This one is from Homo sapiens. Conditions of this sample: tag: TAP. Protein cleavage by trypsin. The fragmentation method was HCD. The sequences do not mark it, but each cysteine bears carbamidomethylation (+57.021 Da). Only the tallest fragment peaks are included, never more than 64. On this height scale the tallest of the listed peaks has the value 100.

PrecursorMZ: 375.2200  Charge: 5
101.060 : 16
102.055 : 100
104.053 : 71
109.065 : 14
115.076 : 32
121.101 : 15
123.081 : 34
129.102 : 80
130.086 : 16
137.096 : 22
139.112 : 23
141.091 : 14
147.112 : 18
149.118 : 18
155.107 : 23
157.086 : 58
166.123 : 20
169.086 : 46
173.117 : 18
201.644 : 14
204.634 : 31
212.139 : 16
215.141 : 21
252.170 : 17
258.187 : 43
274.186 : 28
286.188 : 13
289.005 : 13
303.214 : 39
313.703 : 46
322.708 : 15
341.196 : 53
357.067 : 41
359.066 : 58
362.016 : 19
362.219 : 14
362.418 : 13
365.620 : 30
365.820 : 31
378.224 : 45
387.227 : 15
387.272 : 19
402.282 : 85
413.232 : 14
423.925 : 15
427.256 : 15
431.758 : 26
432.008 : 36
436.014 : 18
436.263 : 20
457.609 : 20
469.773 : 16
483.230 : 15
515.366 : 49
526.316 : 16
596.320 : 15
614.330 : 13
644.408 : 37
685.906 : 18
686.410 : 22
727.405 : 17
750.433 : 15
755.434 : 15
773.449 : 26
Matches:
1. MKIETNRLLEELVRK - firm
Modified residues: none | Share of listed intensity explained: 45% | Cleavages seen: 9 of 14 | Protein match: Mitogen-activated protein kinase kinase kinase 5 (MAP3K5, Q99683) | Position in protein: 1248-1262 | Protein's organism: Homo sapiens | Neutral mass: 1871.064 Da
Marked peaks:
m/z 102.06: immonium E
m/z 104.05: immonium M
m/z 129.10: y1-18
m/z 130.09: y1-17
m/z 147.11: y1
m/z 201.64: y3^2+
m/z 258.19: y4^2+
m/z 286.19: y2-17
m/z 303.21: y2
m/z 313.70: y5-18^2+
m/z 322.71: y5^2+
m/z 378.22: y6-18^2+
m/z 387.23: y6^2+
m/z 402.28: y3
m/z 423.93: y10^3+
m/z 457.61: y11^3+
m/z 515.37: y4
m/z 644.41: y5
m/z 685.91: y11^2+
m/z 686.41: y11^2+ 13C
m/z 750.43: y12^2+
m/z 755.43: y6-18
m/z 773.45: y6